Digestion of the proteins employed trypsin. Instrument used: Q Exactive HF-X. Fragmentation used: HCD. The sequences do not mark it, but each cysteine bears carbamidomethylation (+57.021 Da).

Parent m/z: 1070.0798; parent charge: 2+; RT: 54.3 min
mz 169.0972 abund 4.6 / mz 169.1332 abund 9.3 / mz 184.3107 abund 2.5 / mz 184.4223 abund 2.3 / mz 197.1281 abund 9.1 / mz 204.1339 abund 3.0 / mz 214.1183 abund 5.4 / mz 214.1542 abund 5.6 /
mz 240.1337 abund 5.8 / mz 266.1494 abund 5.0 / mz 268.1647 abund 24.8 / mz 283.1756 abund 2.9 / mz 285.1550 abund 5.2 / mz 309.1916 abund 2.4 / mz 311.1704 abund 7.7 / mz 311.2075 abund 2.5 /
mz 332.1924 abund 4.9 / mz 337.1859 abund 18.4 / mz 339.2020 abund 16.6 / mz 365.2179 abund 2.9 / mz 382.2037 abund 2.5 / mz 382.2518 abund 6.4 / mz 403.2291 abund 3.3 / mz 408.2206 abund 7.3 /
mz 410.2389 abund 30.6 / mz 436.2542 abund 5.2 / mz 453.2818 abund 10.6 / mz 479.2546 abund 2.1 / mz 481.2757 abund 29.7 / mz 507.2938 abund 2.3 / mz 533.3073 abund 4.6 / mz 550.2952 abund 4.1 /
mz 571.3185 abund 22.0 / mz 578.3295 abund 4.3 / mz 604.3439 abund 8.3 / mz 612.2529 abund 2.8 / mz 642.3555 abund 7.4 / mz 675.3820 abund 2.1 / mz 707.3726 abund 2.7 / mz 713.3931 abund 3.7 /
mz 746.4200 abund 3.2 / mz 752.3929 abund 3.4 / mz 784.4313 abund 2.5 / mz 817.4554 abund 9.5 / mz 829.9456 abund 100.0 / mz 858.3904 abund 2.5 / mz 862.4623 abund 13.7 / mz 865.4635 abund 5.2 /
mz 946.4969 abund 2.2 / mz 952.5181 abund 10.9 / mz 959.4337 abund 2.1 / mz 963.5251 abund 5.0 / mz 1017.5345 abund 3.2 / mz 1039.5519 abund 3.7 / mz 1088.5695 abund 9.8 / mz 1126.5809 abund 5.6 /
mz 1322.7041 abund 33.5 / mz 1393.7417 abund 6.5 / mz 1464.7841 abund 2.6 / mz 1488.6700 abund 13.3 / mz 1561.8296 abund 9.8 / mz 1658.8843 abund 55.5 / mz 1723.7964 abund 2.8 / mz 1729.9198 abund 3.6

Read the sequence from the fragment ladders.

A precursor at m/z 1070.0798 with charge 2+ means a neutral mass of 2138.145 Da.

y fragments, read from the C-terminus, starting with one water and one proton (19.018):
y2 204.1339: +185.1161 = perhaps G + K (order unknown)
y? 332.1924: +128.0585 = perhaps Q, or A + G (order unknown)
y? 403.2291: +71.0367 = A
y? 571.3185: +168.0894 = perhaps A + P (order unknown)
y? 642.3555: +71.0370 = A
y? 713.3931: +71.0376 = A
y? 784.4313: +71.0382 = A
y? 952.5181: +168.0868 = perhaps A + P (order unknown)
y? 1039.5519: +87.0338 = S
y? 1126.5809: +87.0290 = S
y? 1322.7041: +196.1232 = perhaps P + V (order unknown)
y? 1393.7417: +71.0376 = A
y? 1464.7841: +71.0424 = A
y? 1561.8296: +97.0455 = P
y? 1658.8843: +97.0547 = P
y? 1729.9198: +71.0355 = A
Spacing between the final y ion and MH+: 409.23 = an unread stretch

b ladder (N-terminus first), start = proton (1.007):
b? 214.1183: +213.1110 = perhaps G + R, or N + V (order unknown)
b? 311.1704: +97.0521 = P
b? 410.2389: +99.0685 = V
b? 481.2757: +71.0368 = A
b? 578.3295: +97.0538 = P
b? 675.3820: +97.0525 = P
b? 746.4200: +71.0380 = A
b? 817.4554: +71.0354 = A

Result: [gap 213.1110]PVAPPAA[gap 196.1232]SS[gap 168.0868]AAA[gap 168.0894]A[gap 128.0585][gap 185.1161], incomplete where a mass is shown.

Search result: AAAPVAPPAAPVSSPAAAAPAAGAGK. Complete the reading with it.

213.1110 Da is AAA, whose residues add up to 213.111.
196.1232 Da is PV, whose residues add up to 196.121.
168.0868 Da is PA, whose residues add up to 168.090.
168.0894 Da is PA, whose residues add up to 168.090.
128.0585 Da is GA, whose residues add up to 128.059.
185.1161 Da is GK, whose residues add up to 185.116.
Whole peptide: calculated 2138.148 Da, measured 2138.145.

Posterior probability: 0.99
Fragment matches:
mz,ion
169.0972,int. AP
169.1332,int. PV-CO
197.1281,int. PV
204.1339,y2
214.1183,b3
240.1337,int. AAP
266.1494,int. APP
268.1647,int. APV
283.1756,a4
285.1550,int. AAAA
311.1704,b4
332.1924,y4
337.1859,int. APPA
339.2020,int. AAPV
365.2179,int. PVAP
403.2291,y5
410.2389,b5
436.2542,int. PAAPV
453.2818,a6
481.2757,b6
533.3073,int. PVAPPA
571.3185,y7
578.3295,b7
642.3555,y8
675.3820,b8
713.3931,y9
746.4200,b9
784.4313,y10
817.4554,b10
829.9456,y20^2+
865.4635,y21^2+
952.5181,y12
963.5251,y23^2+
1039.5519,y13
1126.5809,y14
1322.7041,y16
1393.7417,y17
1464.7841,y18
1561.8296,y19
1658.8843,y20
1729.9198,y21